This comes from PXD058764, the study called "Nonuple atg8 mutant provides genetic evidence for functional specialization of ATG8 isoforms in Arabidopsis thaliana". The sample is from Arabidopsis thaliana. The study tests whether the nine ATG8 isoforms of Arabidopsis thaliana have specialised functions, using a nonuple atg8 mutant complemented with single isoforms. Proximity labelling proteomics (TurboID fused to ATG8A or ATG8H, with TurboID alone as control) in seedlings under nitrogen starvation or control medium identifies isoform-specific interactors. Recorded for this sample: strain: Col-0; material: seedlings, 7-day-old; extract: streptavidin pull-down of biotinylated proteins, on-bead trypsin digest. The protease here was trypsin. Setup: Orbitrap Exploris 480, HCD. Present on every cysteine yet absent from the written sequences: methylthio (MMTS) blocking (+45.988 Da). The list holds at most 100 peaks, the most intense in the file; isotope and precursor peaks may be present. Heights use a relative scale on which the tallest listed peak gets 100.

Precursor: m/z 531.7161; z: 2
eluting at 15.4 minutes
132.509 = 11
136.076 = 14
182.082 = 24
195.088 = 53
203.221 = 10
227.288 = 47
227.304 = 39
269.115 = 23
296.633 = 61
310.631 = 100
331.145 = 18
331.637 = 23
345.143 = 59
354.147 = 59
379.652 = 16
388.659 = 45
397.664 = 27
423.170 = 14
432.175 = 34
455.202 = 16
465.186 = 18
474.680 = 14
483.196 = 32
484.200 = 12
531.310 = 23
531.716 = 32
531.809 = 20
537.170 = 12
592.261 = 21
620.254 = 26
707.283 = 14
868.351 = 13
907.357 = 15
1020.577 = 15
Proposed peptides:
1. HGSGSGHSSSY - 99%
Molecular formula: C42H59N15O18 | Error: +1.3 ppm | Share of listed intensity explained: 66% | Backbone bonds with an ion: 6 of 10 | From protein: Hornerin (HRNR, Q86YZ3) | Organism: Homo sapiens | Observed mass: 1061.418 Da | Specificity: one end was not made by the enzyme
Marked peaks: 310.63: b(7)(2+); 345.14: b(8)-18(2+); 354.15: b(8)(2+); 195.09: b(2); 388.66: b(9)-18(2+); 432.18: b(10)-18(2+); 483.20: b(6); 531.72: prec(2+); 397.66: b(9)(2+); 620.25: b(7); 182.08: y(1); 269.12: y(2); 592.26: a(7); 465.19: b(6)-18; 455.20: a(6); 907.36: y(10)-18; 707.28: b(8); 136.08: imm(Y); 868.35: y(9); 484.20: b(6) isotope